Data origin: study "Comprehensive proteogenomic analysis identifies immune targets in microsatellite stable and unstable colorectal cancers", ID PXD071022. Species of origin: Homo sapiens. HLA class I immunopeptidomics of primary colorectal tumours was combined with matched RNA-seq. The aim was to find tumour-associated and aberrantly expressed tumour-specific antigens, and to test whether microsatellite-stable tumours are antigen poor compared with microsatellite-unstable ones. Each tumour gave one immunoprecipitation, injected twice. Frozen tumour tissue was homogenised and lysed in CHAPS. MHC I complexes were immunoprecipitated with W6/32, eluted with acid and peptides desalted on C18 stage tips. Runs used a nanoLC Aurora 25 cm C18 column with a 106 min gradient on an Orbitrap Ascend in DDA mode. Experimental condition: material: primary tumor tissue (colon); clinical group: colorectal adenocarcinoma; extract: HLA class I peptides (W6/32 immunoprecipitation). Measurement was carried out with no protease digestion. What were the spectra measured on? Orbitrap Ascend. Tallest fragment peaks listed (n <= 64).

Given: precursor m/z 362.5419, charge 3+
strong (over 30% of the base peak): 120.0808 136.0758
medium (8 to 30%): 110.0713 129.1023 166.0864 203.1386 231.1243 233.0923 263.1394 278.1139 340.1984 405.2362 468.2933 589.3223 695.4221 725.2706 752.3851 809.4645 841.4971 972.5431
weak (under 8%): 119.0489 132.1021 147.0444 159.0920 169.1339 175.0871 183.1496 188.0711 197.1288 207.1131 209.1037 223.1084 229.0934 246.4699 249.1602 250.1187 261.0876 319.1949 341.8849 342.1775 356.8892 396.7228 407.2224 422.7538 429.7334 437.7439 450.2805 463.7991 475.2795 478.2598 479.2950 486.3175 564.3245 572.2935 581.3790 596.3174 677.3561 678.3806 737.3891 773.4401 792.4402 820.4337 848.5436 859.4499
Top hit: LYNNIKHAL
Estimated confidence: confident, 99%
Alternative assignments: none
PTMs: none | Mass error: +0.9 ppm | Bond coverage: 7 of 8 | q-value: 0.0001 | Protein match: FACT complex subunit SPT16 (SUPT16H, Q9Y5B9) | Location: 700-708 | Protein's organism: Homo sapiens | Observed mass: 1084.604 Da | Order not shown by the fragments: L1-Y2
Peak identities:
m/z 132.1021: y(1)
m/z 203.1386: y(2)
m/z 340.1984: y(3)
m/z 468.2933: y(4)
m/z 581.3790: y(5)
m/z 695.4221: y(6)
m/z 809.4645: y(7)
m/z 405.2362: y(7) 2+
m/z 450.2805: y(4)-H2O
m/z 792.4402: y(7)-NH3
m/z 396.7228: y(7)-NH3 2+
m/z 478.2598: y(8)-NH3 2+
m/z 249.1602: a(2)
m/z 342.1775: internal NNI
m/z 110.0713: imm H
m/z 136.0758: imm Y